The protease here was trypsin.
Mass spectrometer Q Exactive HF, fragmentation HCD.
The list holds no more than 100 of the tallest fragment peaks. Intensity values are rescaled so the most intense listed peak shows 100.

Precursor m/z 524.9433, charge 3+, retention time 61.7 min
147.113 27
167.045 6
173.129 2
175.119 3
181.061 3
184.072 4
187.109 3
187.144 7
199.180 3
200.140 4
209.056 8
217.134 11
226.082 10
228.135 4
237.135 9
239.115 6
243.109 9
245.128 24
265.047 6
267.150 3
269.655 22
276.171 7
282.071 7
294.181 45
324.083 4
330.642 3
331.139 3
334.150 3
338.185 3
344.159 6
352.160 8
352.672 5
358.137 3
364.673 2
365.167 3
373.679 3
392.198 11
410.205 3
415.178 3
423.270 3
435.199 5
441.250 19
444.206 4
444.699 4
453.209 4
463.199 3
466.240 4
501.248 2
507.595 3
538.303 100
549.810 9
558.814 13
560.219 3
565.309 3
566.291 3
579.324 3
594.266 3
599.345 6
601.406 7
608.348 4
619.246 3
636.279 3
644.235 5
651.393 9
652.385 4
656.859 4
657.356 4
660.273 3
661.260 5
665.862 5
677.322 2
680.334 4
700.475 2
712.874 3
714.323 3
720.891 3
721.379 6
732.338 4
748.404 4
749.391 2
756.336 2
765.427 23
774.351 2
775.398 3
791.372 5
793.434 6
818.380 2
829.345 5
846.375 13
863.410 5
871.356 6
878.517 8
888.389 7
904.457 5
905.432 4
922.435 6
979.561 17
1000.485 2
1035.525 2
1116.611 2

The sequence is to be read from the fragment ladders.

Precursor record: m/z 524.9433 | charge 3+ | neutral mass 1571.808 Da.

The y-ion series, read from the C-terminus, with a start of 19.018 (water plus a proton):
y1 147.113: +128.095 = K
y2 294.181: +147.068 = F
y3 441.250: +147.069 = F
y4 538.303: +97.053 = P
y5 651.393: +113.090 = L/I
y6 765.427: +114.034 = N
y7 878.517: +113.090 = L/I
y8 979.561: +101.044 = T
y9 1116.611: +137.050 = H
End of the y ladder to MH+: 456.20 = unidentified residues

Starting from a proton (1.007), the b series reads from the N-terminus:
b2 243.109: +242.102 = a gap that fits N + Q (order open)
b3 358.137: +115.028 = D
b5 594.266: +236.129 = a gap that fits H + V (order open)
b(n) 922.435: +328.169 = unidentified residues
b(n) 1035.525: +113.090 = L/I

Between the cleavages of b 358.137 and y 1116.611, by the precursor mass: 99.07 = V

Combined: {242.102}DVHTLNLPFFK. These steps give only the mass of each gap. L stands for leucine or isoleucine, which have the same mass.

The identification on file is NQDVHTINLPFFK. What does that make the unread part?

- NQ: calculated 242.102, observed 242.102
Peptide mass: 1571.810 Da (calculated).

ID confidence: 99%
What each peak is: 147.113 (y1), 200.140 (int IN-CO), 217.134 (int PF-CO), 226.082 (b2-NH3), 228.135 (int IN), 237.135 (int VH), 239.115 (int HT), 243.109 (b2), 245.128 (int PF), 269.655 (y4 2+), 276.171 (y2-H2O), 294.181 (y2), 338.185 (int VHT), 352.160 (int DVH), 358.137 (b3), 392.198 (int PFF), 441.250 (y3), 453.209 (b8-NH3 2+), 466.240 (int HTIN), 538.303 (y4), 549.810 (y9-H2O 2+), 558.814 (y9 2+), 594.266 (b5), 599.345 (y10-H2O 2+), 608.348 (y10 2+), 651.393 (y5), 656.859 (y11-H2O 2+), 657.356 (y11-H2O 2+ isotope), 665.862 (y11 2+), 720.891 (y12-H2O 2+), 721.379 (y12-NH3 2+), 748.404 (y6-NH3), 765.427 (y6), 791.372 (b7-NH3), 878.517 (y7), 922.435 (b8), 979.561 (y8), 1035.525 (b9), 1116.611 (y9)